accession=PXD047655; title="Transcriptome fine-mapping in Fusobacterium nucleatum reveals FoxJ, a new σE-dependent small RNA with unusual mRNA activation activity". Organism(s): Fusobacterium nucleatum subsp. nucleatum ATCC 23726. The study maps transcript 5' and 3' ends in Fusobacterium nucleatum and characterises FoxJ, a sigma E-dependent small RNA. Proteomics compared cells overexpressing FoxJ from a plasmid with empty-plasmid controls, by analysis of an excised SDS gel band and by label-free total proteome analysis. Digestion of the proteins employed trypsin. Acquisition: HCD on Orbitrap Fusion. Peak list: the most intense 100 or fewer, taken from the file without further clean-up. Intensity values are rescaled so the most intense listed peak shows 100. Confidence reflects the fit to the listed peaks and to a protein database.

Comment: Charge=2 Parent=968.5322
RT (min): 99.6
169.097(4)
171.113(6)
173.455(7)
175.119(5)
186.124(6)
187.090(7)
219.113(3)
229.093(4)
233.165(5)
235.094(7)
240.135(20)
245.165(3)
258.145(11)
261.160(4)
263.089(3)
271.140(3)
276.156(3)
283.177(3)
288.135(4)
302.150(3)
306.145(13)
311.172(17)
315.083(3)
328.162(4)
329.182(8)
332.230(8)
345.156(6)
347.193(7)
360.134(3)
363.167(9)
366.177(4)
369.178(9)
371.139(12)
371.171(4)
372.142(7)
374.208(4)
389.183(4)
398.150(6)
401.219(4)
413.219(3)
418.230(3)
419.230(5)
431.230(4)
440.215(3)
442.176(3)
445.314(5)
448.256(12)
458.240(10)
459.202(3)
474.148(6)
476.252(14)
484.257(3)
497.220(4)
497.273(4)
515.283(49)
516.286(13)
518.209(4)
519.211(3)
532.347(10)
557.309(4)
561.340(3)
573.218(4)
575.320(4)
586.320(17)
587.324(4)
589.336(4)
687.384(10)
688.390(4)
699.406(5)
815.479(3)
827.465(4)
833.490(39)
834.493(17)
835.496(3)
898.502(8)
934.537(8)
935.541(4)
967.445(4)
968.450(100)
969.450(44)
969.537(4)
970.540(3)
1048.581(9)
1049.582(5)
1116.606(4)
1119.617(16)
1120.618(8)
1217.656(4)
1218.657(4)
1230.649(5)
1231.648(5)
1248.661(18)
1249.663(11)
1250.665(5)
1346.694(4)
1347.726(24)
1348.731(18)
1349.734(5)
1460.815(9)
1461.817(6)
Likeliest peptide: GISAFIVEANTPGFSIGKK 0.99
Modifications: none
Molecular formula: C89H142N22O26
Monoisotopic mass: 1935.0466 Da
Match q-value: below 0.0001
Taxon: Fusobacterium nucleatum
Order not fixed by the main ion series: G1-I2, P12-F14, G17-K19
Peak identities:
171.113	b2
186.124	GK internal
219.113	AF internal
233.165	FI-CO internal
240.135	b3-H2O
258.145	b3
261.160	FI internal
288.135	SAF-H2O internal
302.150	PGF internal
306.145	SAF internal
311.172	b4-H2O
329.182	b4
332.230	y3
389.183	PGFS internal
419.230	ISAF internal
445.314	y4
448.256	a5
458.240	b5-H2O
476.252	b5
532.347	y5
561.340	a6
589.336	b6
815.479	y8-H2O
833.490	y8
834.493	y8 iso1
835.496	y8 iso2
934.537	y9
935.541	y9 iso1
1048.581	y10
1049.582	y10 iso1
1119.617	y11
1120.618	y11 iso1
1230.649	y12-H2O
1231.648	y12-H2O iso1
1248.661	y12
1249.663	y12 iso1
1250.665	y12 iso2
1347.726	y13
1348.731	y13 iso1
1349.734	y13 iso2
1460.815	y14
1461.817	y14 iso1
Likely interfering peptide: MMGGNVETFAAQLAPAAEK, 2+, precursor 968.47. Ions: b2 263.089, y2 276.156, y3 347.193, y4 418.230, y5 515.283, y6 586.320, y7 699.406, y8 827.465, y9 898.502, y10 969.537, y11 1116.606, y12 1217.656, y13 1346.694